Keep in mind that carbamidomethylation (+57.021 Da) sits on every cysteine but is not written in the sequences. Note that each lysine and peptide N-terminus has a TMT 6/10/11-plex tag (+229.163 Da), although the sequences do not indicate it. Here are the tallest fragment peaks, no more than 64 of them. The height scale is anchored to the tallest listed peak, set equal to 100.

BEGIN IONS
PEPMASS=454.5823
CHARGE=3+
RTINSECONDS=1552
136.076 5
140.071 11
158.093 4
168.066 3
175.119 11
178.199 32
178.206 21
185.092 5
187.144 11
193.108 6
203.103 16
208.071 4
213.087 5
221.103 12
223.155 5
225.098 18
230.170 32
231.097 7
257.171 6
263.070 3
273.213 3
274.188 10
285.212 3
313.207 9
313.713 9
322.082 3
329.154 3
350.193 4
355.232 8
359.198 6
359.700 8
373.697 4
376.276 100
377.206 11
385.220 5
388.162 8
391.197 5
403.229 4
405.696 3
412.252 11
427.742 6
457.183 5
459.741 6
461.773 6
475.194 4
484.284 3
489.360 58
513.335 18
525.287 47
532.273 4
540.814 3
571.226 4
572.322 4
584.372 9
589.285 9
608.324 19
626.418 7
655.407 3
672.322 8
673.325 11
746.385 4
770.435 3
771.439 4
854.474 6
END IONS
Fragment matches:
- whole tag, 230.170
- y3++, 313.713
- y1, 376.276
- b1, 377.206
- y2, 489.360
- b3-CH4SO, 525.287
- b3, 589.285
- y3, 626.418
- b4-CH4SO, 672.322
Top hit: M[+15.9949]PDM[+15.9949]HIK, very strong
PTMs: oxidation on M1 and oxidation on M4
Calculated mass: 1360.7249 Da
Mass error: +0.1 ppm
Bonds covered: 5 of 6
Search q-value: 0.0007
Taxon: Mus musculus
Observed mass: 1360.725 Da
Order not shown by the fragments: P2-D3

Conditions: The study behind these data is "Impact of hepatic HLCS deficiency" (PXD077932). The material is from Mus musculus. Digestion was done with trypsin. Fragmentation: HCD; instrument: Orbitrap Fusion Lumos.